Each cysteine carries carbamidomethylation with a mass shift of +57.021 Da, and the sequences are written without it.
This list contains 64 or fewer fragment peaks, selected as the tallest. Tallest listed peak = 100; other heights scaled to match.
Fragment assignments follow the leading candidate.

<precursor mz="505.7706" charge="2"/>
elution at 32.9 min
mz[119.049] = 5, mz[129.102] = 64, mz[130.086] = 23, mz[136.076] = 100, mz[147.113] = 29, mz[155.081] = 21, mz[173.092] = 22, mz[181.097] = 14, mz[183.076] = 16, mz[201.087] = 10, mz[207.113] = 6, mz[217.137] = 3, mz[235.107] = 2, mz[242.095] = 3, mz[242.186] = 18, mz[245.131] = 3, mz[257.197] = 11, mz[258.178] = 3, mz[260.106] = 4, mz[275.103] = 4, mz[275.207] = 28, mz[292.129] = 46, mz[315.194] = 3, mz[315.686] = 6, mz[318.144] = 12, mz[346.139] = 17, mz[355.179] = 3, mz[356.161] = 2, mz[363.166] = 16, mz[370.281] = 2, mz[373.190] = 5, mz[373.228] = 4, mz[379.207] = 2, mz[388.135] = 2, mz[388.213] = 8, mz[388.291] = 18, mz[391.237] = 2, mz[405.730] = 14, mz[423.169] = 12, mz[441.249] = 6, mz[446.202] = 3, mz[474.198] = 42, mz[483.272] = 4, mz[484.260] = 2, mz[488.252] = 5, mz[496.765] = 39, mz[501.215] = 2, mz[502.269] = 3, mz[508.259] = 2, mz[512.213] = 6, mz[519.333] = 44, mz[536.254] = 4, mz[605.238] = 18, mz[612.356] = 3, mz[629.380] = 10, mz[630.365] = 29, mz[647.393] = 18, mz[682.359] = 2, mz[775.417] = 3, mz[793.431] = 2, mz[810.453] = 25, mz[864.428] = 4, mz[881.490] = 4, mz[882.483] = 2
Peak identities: 147.113 -> y1, 275.207 -> y2, 388.291 -> y3, 519.333 -> y4, 647.393 -> y5, 810.453 -> y6, 405.730 -> y6^2+, 881.490 -> y7, 441.249 -> y7^2+, 201.087 -> b2, 864.428 -> b7, 129.102 -> y1-18, 130.086 -> y1-17, 257.197 -> y2-18, 258.178 -> y2-17, 370.281 -> y3-18, 630.365 -> y5-17, 315.686 -> y5-17^2+, 793.431 -> y6-17, 183.076 -> b2-18, 346.139 -> b3-18, 474.198 -> b4-18, 605.238 -> b5-18, 173.092 -> a2, 496.765 -> precursor-18^2+, 207.113 -> AY-28 internal, 217.137 -> ML-28 internal, 235.107 -> AY internal, 242.186 -> LK internal, 245.131 -> ML internal, 260.106 -> QM internal, 292.129 -> YQ internal, 363.166 -> AYQ internal, 373.190 -> QML internal, 373.228 -> MLK internal, 423.169 -> YQM internal, 536.254 -> YQML internal, 136.076 -> imm(Y)
Proposed peptide: EAYQMLKK [99%]
Formula: C45H75N11O13S
Monoisotopic mass: 1009.5267 Da
Mass error: -0.0 ppm
Taxon: Homo sapiens
Measured neutral mass: 1009.527 Da

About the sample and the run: The sample under study is from Homo sapiens. Fragmentation used: HCD.